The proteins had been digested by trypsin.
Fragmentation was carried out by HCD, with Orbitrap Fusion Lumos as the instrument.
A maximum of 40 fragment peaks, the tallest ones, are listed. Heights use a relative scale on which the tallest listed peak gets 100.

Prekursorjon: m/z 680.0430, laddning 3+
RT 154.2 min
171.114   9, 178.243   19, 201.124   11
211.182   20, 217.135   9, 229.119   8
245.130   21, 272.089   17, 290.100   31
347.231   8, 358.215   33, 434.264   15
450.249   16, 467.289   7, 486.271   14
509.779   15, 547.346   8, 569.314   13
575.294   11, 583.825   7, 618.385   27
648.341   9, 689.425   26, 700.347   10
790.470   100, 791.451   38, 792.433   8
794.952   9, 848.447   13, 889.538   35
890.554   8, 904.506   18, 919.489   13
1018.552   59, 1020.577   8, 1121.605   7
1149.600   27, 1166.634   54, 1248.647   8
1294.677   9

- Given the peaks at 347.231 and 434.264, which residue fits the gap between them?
  A gap of 87.033 fits serine (S), residue mass 87.032.

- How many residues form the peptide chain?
  20 amino acid residues.

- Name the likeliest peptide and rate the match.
  VAAAHPPFINMVTAAISSLK (high)

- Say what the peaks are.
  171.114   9 b2, 178.243   19 n/a, 201.124   11 int. VT
211.182   20 n/a, 217.135   9 int. PF-CO, 229.119   8 n/a
245.130   21 int. PF, 272.089   17 n/a, 290.100   31 n/a
347.231   8 y3, 358.215   33 int. PFI, 434.264   15 y4
450.249   16 b5, 467.289   7 n/a, 486.271   14 n/a
509.779   15 b10^2, 547.346   8 y5, 569.314   13 int. PPFIN
575.294   11 b11^2, 583.825   7 n/a, 618.385   27 y6
648.341   9 n/a, 689.425   26 y7, 700.347   10 int. PPFINM
790.470   100 y8, 791.451   38 n/a, 792.433   8 n/a
794.952   9 y15^2, 848.447   13 n/a, 889.538   35 y9
890.554   8 n/a, 904.506   18 b9, 919.489   13 n/a
1018.552   59 b10, 1020.577   8 y10, 1121.605   7 a11
1149.600   27 b11, 1166.634   54 n/a, 1248.647   8 b12
1294.677   9 n/a

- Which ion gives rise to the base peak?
  At m/z 790.470 the ion is y8, which denotes the last 8 residues (TAAISSLK), charge 1+.

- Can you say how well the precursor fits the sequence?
  That is an error of -0.5 ppm, since the calculated m/z is 680.0433.